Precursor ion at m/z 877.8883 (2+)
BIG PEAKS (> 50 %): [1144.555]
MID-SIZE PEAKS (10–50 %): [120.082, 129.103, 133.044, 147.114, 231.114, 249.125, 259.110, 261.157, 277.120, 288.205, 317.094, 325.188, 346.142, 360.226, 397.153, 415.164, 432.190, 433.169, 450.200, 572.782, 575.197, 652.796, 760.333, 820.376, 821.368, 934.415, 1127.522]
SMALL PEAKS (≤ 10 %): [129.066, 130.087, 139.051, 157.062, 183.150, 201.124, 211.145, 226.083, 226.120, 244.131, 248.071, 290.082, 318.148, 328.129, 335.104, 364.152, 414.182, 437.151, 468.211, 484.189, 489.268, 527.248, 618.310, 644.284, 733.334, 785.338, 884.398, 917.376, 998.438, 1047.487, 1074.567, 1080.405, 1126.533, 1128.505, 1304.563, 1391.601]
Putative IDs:
#1 EFSSC[+57.0215]PLNSDEEVNK | 99%
Mods: carbamidomethylation on C5 | Elemental formula: C72H111N19O30S | Precursor error: +8.9 ppm | Matched intensity: 70% | Backbone bonds with an ion: 13 of 14 | Protein match: Ester hydrolase C11orf54 (C11orf54, Q9H0W9) | Position in protein: 222-236 | Protein's organism: Homo sapiens | Observed mass: 1753.762 Da
Peak labels: imm(F) = 120.082; y(1)-H2O = 129.103; y(1)-NH3 = 130.087; imm(C(cam)) = 133.044; y(1) = 147.114; PL-CO internal = 183.150; PL internal = 211.145; y(2)-NH3 = 244.131; SC[+57.0215] internal = 248.071; a(2) = 249.125; b(2)-H2O = 259.110; y(2) = 261.157; b(2) = 277.120; SSC[+57.0215]-H2O internal = 317.094; PLN internal = 325.188; SSC[+57.0215] internal = 335.104; b(3)-H2O = 346.142; y(3) = 360.226; b(3) = 364.152; b(4)-H2O = 433.169; y(4) = 489.268; PLNSD internal = 527.248; y(10)(2+) = 572.782; y(5) = 618.310; y(11)-NH3(2+) = 644.284; y(11)(2+) = 652.796; y(6) = 733.334; y(7) = 820.376; b(8)-H2O = 917.376; y(8) = 934.415; y(9) = 1047.487; y(10)-H2O = 1126.533; y(10)-NH3 = 1127.522; y(10) = 1144.555; y(12) = 1391.601

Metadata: Source organism: Homo sapiens. Conditions of this sample: method: Q Exactive, LC-MS/MS. Fragmentation used: HCD.